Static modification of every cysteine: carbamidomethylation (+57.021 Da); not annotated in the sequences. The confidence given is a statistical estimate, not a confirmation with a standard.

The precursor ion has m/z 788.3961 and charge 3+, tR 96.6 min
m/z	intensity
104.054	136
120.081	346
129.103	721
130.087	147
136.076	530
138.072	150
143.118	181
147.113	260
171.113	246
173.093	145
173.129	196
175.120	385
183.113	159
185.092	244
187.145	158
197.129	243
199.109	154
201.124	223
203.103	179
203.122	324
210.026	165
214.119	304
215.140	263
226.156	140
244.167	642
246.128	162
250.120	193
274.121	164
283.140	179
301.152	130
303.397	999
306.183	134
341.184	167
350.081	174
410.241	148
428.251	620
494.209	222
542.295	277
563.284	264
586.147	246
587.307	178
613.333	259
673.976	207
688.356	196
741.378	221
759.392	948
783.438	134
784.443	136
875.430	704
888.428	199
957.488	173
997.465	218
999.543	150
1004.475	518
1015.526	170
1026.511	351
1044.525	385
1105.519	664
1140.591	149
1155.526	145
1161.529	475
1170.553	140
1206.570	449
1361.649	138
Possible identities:
1. KDETITAPTSLTTEDFANPSPK (0.99)
Formula: C102H163N25O39
Monoisotopic mass: 2362.1540 Da
Error: +5.3 ppm
Matched intensity: 60%
Species: Drosophila melanogaster
Neutral mass: 2362.166 Da
Stretches of unproven order: K1-I5, P8-T9, D15-F16, P19-S20
Annotation: 120.081: imm F, 129.103: y1-H2O+, 130.087: y1-NH3+, 147.113: y1+, 171.113: PT-CO internal, 173.093: TA internal, 173.129: SL-CO internal, 183.113: SL-H2O internal, 185.092: PS internal, 187.145: TI-CO internal, 197.129: TI-H2O internal, 199.109: PT internal, 201.124: SL internal, 203.103: TT internal, 215.140: TI internal, 226.156: y2-H2O+, 244.167: y2+, 283.140: ANP internal, 410.241: y4-H2O+, 428.251: y4+, 542.295: y5+, 587.307: b5+, 613.333: y6+, 688.356: b6+, 741.378: b7-H2O+, 759.392: b7+, 875.430: y8+, 957.488: b9+, 1004.475: y9+, 1026.511: b10-H2O+, 1044.525: b10+, 1105.519: y10+, 1140.591: b11-NH3+, 1206.570: y11+

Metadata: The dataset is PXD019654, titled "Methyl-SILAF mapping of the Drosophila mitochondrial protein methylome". The analysed material came from Drosophila melanogaster. Digestion was done with trypsin. The technique used to fragment the peptides was HCD.